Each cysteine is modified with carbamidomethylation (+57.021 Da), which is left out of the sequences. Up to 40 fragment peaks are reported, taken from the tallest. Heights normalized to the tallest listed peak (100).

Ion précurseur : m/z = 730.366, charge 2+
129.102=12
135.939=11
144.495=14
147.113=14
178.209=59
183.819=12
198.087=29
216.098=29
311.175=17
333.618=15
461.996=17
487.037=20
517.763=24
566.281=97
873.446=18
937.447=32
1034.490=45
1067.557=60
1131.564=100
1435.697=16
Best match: NTIPPPPM[+15.9949]FSSQK (fairly confident)
Elemental formula: C65H102N16O20S; Calculated mass: 1458.7177 Da; Explained intensity: 71%; Bond coverage: 5 of 12; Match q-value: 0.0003; Protein match: Uncharacterized protein LOC113508942 isoform X1 (LOC113508942, A0A7E5X5Q3); Residues: 372-384; Organism: Trichoplusia ni
Labelled peaks:
  129.102 y(1)-H2O
  147.113 y(1)
  198.087 b(2)-H2O
  216.098 b(2)
  311.175 b(3)-H2O
  566.281 y(10)^2+
  873.446 y(8)-CH4SO
  937.447 y(8)
  1034.490 y(9)
  1067.557 y(10)-CH4SO
  1131.564 y(10)

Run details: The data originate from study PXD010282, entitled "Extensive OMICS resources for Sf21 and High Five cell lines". The study's record names Spodoptera frugiperda and Trichoplusia ni. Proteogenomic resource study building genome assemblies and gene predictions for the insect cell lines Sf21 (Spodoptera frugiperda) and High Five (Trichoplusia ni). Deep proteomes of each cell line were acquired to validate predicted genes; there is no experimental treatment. Recorded for this sample: strain: High Five; material: cells; extract: tryptic peptides, high pH reversed-phase prefractionated; method: MaxQuant Andromeda peak list, HCD FTMS. Peptides were generated by digestion with trypsin. These are deconvoluted peaks, so an ion of higher charge, the precursor included, can appear at its 1+ m/z.